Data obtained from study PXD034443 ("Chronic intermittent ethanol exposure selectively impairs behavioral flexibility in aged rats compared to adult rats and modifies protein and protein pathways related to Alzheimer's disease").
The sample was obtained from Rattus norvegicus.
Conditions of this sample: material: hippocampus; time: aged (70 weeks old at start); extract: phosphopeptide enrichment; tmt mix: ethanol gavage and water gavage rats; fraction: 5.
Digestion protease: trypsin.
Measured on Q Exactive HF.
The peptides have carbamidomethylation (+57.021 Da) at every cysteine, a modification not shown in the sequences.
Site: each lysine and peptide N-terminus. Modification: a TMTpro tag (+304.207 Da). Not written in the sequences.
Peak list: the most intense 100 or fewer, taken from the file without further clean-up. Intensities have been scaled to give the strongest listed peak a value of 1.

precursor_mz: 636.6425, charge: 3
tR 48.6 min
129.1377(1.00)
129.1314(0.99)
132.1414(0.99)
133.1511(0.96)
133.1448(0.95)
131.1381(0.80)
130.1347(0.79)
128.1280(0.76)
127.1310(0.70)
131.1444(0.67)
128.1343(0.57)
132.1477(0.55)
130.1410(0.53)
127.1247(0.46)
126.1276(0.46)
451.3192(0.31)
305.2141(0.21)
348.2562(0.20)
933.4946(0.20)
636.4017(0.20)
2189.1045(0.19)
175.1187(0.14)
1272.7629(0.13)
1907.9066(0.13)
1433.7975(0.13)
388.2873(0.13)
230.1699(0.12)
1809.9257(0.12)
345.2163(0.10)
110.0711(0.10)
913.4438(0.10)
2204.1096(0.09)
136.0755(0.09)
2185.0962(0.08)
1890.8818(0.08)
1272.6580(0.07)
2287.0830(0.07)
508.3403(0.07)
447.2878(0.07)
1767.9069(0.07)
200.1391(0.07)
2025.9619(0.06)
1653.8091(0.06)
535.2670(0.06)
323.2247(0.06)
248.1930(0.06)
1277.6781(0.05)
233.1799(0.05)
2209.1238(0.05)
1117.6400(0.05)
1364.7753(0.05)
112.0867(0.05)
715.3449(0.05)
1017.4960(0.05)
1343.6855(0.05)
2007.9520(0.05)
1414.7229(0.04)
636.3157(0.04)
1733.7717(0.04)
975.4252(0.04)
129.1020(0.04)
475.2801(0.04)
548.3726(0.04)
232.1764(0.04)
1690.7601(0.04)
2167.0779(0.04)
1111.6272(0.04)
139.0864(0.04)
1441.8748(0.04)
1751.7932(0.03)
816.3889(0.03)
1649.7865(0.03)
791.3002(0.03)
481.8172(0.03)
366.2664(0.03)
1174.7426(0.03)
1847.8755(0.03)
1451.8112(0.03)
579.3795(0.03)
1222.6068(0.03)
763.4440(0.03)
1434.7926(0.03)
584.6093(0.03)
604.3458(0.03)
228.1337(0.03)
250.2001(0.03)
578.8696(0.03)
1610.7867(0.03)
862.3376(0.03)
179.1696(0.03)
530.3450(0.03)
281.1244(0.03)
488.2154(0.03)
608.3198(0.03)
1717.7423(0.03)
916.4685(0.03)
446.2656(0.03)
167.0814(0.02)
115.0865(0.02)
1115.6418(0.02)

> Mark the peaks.
Imm-R-NH3 112.0867 | reporter ion 126.1276 | reporter ion 127.1247 | reporter ion 127.1310 | reporter ion 128.1280 | reporter ion 128.1343 | reporter ion 129.1314 | reporter ion 129.1377 | reporter ion 130.1347 | reporter ion 130.1410 | reporter ion 131.1381 | reporter ion 131.1444 | reporter ion 132.1414 | reporter ion 132.1477 | reporter ion 133.1448 | reporter ion 133.1511 | Imm-Y 136.0755 | y1 175.1187 | tag ion 305.2141 | b3^2 345.2163 | y7^2 488.2154 | y5 791.3002 | y6 862.3376 | b5-NH3 916.4685 | b5 933.4946 | y7 975.4252 | prec 1907.9066

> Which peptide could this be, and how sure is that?
RLDEDLAGY[+79.9663]CRR - 99%

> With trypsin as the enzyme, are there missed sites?
2 altogether: after R1 and R11.